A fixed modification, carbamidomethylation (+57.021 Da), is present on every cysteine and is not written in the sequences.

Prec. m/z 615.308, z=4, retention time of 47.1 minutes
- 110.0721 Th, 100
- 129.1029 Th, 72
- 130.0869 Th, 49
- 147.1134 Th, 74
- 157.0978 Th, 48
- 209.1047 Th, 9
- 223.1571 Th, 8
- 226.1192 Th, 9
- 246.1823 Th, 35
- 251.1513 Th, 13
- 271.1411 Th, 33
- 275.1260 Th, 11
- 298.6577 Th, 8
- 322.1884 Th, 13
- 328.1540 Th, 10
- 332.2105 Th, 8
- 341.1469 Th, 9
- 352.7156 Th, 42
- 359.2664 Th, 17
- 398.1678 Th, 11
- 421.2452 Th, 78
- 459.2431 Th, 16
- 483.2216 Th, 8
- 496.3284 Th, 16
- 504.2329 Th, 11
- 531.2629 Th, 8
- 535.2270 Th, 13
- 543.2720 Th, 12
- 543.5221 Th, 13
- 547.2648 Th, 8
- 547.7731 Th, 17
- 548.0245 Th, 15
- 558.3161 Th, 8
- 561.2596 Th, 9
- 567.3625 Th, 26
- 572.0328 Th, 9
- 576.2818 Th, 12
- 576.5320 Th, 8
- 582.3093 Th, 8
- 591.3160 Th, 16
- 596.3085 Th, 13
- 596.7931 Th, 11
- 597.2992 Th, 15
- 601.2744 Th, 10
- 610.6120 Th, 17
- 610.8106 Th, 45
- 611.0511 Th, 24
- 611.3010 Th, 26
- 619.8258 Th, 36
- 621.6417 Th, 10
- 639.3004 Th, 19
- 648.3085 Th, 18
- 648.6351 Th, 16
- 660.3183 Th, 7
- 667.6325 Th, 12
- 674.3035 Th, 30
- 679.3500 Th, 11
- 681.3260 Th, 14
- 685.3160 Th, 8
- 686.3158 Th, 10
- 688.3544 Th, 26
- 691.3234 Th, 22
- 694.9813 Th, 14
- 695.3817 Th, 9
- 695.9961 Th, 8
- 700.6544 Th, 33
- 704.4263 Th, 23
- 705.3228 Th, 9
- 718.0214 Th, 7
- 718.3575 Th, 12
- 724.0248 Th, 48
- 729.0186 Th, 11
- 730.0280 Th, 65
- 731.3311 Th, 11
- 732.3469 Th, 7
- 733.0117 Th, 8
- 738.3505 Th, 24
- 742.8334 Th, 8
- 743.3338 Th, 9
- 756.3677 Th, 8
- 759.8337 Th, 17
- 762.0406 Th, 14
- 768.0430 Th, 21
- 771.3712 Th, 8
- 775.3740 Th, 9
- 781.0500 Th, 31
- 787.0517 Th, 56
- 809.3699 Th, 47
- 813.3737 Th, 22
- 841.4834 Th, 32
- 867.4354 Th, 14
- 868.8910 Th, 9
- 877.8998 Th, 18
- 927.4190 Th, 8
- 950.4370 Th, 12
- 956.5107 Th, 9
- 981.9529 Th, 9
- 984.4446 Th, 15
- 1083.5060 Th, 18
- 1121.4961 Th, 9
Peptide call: VGNPLDRDTDHGPQN[Deamidated]HHAHLVK
Conf.: 98%
Other contenders: none found
PTMs: deamidation on N15; Formula: C104H160N36O34; Calculated monoisotopic mass: 2457.1898 Da; Backbone bonds with an ion: 16 of 21; Source protein: Cytosolic 10-formyltetrahydrofolate dehydrogenase (ALDH1L1, O75891); Protein positions: 736-757; Observed mass: 2457.203 Da; Order not fixed by the main ion series: P4-D6, R7-D8, T9-D10, P13-Q14
Interpreted peaks: Imm-H at 110.0721; a2 at 129.1029; y1-NH3 at 130.0869; y1 at 147.1134; b2 at 157.0978; int(HA) at 209.1047; int(HL-CO) at 223.1571; int(PQ) at 226.1192; y2 at 246.1823; int(HL) at 251.1513; b3 at 271.1411; int(HH) at 275.1260; int(AHL) at 322.1884; int(PQN[Deamidated]) at 341.1469; y6 2+ at 352.7156; y3 at 359.2664; int(GPQN[Deamidated]) at 398.1678; y7 2+ at 421.2452; y12 3+ at 459.2431; int(HHAH) at 483.2216; y4 at 496.3284; y14 3+ at 531.2629; y19 4+ at 547.7731; y19 4+ isotope at 548.0245; y5 at 567.3625; y20 4+ at 576.2818; y20 4+ isotope at 576.5320; y10 2+ at 591.3160; b6 at 596.3085; int(PLDRD) at 597.2992; precursor-H2O 4+ at 610.8106; precursor-NH3 4+ at 611.0511; precursor-NH3 4+ isotope at 611.3010; y11 2+ at 619.8258; y16 3+ at 621.6417; b12 2+ at 639.3004; y12 2+ at 688.3544; b19 3+ at 700.6544; y6 at 704.4263; y19 3+ at 730.0280; b20 3+ at 738.3505; y20 3+ at 768.0430; b21 3+ at 771.3712; y21 3+ at 787.0517; b15 2+ at 809.3699; y7 at 841.4834; b8 at 867.4354; b16-H2O 2+ at 868.8910; b16 2+ at 877.8998; y8 at 956.5107; b18 2+ at 981.9529; b10 at 1083.5060

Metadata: The sample was prepared from Homo sapiens. Conditions of this sample: method: Q Exactive, LC-MS/MS. The protein sample was treated with trypsin for digestion. Peptide fragmentation: HCD.